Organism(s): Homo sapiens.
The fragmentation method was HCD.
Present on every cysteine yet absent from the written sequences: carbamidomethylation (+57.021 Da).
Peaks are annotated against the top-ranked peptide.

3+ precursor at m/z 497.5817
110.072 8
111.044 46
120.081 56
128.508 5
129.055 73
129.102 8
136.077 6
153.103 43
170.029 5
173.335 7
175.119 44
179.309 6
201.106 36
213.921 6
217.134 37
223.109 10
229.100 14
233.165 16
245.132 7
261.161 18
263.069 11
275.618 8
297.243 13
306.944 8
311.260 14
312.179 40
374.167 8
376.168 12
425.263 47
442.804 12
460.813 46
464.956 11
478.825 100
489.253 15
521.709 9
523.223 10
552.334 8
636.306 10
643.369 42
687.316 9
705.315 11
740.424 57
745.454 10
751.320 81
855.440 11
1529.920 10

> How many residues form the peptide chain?
12 residues in total.

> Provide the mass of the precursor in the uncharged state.
It is 1489.723 Da, since (m/z − 1.00728) × 3 gives that value.

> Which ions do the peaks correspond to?
mz,ion
751.320,b6
740.424,y6
120.081,immonium F
425.263,y3
175.119,y1
643.369,y5
312.179,y2
201.106,a2
261.161,int. FL
233.165,int. FL-CO
489.253,b4
229.100,b2
376.168,b3
263.069,int. M[Oxidation]D
523.223,int. FLM[Oxidation]D
687.316,b6-CH4SO
110.072,immonium H

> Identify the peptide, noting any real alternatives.
PMFLM[Oxidation]DPFAIHR
Confidence in the match: very strong, 99%
Runners-up: none

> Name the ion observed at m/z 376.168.
The signal at m/z 376.168 is annotated b3: the first 3 residues (PMF), charge 1+.

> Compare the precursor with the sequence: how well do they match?
Compared with the calculated m/z (497.5809), the error amounts to +1.5 ppm.